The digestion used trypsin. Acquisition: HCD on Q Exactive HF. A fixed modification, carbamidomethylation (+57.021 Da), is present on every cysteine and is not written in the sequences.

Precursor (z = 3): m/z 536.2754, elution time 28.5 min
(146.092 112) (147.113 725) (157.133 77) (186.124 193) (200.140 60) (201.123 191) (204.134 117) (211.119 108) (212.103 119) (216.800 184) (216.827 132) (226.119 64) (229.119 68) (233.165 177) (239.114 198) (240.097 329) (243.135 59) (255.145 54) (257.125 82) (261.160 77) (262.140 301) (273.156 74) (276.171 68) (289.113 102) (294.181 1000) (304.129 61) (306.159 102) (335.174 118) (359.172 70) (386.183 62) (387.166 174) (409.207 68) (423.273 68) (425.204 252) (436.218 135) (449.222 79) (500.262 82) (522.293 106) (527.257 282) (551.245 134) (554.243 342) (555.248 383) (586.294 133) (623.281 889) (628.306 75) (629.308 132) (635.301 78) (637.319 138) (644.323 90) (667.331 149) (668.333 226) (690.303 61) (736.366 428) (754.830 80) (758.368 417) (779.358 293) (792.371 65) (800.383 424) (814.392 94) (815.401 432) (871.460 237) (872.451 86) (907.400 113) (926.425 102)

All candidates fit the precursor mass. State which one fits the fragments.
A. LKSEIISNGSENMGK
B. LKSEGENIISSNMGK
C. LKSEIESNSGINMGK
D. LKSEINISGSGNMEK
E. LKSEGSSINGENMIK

B
Matched b and y ion counts: 4 for A, 9 for B, 4 for C, 1 for D and 1 for E.

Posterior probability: 0.99
Interpreted peaks: 623.281: y6, 147.113: y1, 736.366: y7, 758.368: b7, 871.460: b8, 186.124: y2-H2O, 335.174: y3, 204.134: y2, 289.113: internal SSN, 644.323: b6, 449.222: y4, 628.306: b12-NH3++